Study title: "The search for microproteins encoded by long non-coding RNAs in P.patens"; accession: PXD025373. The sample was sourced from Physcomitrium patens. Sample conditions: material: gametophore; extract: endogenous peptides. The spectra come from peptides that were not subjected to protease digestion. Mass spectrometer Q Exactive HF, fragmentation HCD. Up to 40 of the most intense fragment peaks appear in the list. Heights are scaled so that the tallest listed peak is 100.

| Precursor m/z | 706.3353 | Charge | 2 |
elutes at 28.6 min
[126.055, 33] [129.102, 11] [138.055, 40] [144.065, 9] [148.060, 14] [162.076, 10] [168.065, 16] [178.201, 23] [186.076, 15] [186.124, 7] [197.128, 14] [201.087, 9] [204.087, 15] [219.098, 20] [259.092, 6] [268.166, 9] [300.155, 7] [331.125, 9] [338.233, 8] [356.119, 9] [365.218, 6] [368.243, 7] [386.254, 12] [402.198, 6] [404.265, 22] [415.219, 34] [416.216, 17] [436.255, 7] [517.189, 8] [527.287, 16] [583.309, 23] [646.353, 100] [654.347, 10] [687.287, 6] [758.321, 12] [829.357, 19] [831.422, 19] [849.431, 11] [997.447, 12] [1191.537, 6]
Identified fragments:
| m/z | ion |
|---|---|
| 148.060 | y1 |
| 201.087 | b2 |
| 219.098 | y2 |
| 268.166 | int(APV) |
| 300.155 | b3 |
| 365.218 | int(PAPV) |
| 415.219 | y4 |
| 436.255 | int(PAPVA) |
| 583.309 | y6 |
| 654.347 | y7 |
| 687.287 | b6 |
| 758.321 | b7 |
| 829.357 | b8 |
| 997.447 | b10 |
Peptide call: AEVEEEAAPAPVAE
Estimated probability: 99%
Modifications: none; Formula: C60H94N14O25; Share of listed intensity explained: 29%; Bonds covered: 8 of 13; Measured neutral mass: 1410.656 Da; Residues whose order the peaks leave open: A1-E2, P9-A10, P11-V12